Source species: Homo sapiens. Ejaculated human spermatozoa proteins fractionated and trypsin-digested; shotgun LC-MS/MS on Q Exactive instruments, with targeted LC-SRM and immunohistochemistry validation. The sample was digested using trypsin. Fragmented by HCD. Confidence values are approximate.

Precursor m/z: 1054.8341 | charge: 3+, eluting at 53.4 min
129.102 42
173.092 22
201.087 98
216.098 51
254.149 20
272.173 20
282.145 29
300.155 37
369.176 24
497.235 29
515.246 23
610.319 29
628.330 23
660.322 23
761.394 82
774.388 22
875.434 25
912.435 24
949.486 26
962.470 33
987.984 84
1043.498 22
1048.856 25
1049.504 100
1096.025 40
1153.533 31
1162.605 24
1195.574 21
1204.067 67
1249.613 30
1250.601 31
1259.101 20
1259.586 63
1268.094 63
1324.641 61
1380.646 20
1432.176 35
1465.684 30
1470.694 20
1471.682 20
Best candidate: EAVSQLQTDSEPKFHSESLSSNPSSFAPR
Estimated confidence: 99%
Mass error: -3.1 ppm
Cleavages seen: 15 of 28
Species: Homo sapiens
Precursor neutral mass: 3161.480 Da
Stretches of unproven order: E1-A2, S4-Q5, S10-E11, P12-H15, S16-E17, S18-L19, P23-A27, P28-R29
Explained peaks: a2 at 173.092 | b2 at 201.087 | SQ internal at 216.098 | y2 at 272.173 | b3-H2O at 282.145 | b3 at 300.155 | b4-H2O at 369.176 | b5-H2O at 497.235 | b5 at 515.246 | b6-H2O at 610.319 | b6 at 628.330 | y7 at 761.394 | y8 at 875.434 | y9 at 962.470 | y18^2 at 987.984 | y19-H2O^2 at 1043.498 | y10 at 1049.504 | y20^2 at 1096.025 | y21^2 at 1153.533 | y22^2 at 1204.067 | y12 at 1249.613 | y23-H2O^2 at 1259.101 | y23-NH3^2 at 1259.586 | y23^2 at 1268.094 | y24^2 at 1324.641 | y26^2 at 1432.176 | y14 at 1465.684